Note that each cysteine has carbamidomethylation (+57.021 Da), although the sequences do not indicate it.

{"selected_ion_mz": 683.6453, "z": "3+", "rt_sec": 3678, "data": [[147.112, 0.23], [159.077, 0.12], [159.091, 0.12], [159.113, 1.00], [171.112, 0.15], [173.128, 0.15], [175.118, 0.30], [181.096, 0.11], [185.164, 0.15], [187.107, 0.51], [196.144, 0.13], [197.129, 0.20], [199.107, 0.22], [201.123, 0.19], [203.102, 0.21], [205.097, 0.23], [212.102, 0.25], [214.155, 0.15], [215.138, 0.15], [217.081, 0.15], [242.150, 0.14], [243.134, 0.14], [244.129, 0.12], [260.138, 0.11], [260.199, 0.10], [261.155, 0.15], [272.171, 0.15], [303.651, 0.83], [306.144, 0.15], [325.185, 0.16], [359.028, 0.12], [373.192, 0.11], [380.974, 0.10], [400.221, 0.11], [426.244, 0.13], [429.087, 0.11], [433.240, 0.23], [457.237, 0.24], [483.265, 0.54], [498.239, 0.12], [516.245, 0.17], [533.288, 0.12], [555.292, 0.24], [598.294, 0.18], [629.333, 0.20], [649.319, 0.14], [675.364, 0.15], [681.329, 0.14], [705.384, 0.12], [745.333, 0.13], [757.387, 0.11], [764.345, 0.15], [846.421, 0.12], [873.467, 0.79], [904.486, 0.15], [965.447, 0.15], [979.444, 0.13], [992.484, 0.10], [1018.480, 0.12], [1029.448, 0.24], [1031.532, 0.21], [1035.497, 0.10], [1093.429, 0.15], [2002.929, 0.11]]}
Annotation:
- y1 +R, 175.118
- y2 +P, 272.171
- y4 +PG, 426.244
- y5 +G, 483.265
- y6 +D, 598.294
- y7 +M[+15.9949], 745.333
- y11, 1093.429
- b2 +TP, 199.107
- b5 +MSV, 516.245
- b6 +L, 629.333
- b7 +Q, 757.387
- y7-64, 681.329
- y19-18^2+, 965.447
- b2-18, 181.096
- b5-18, 498.239
- a2, 171.112
- int GPG, 212.102
Sequence: TPMSVLQQAGGSM[+15.9949]M[+15.9949]DGPGPR - 99%
Formula: C82H137N25O30S3; Calculated monoisotopic mass: 2047.9125 Da; From protein: Serine/arginine repetitive matrix protein 2 (SRRM2, Q9UQ35); Residues: 2144-2163; Taxon: Homo sapiens; Measured neutral mass: 2047.914 Da; Order taken from the database: T1-P2, M3-V5, Q8-A9, G10-M13, P17-G18
Another precursor seems to contribute: SVFGTPTLETANK, 2+, precursor 682.86. Ions: y1 147.112, b2 187.107, y2 261.155, y4 433.240, y6 675.364, y8 873.467, y10 1031.532

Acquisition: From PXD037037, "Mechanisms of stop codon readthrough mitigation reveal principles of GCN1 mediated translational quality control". Species in the dataset: Caenorhabditis elegans and Homo sapiens. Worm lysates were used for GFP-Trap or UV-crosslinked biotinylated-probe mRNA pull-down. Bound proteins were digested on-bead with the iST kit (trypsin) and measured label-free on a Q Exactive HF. For digestion, trypsin was used. Run on Q Exactive HF, fragmented with HCD.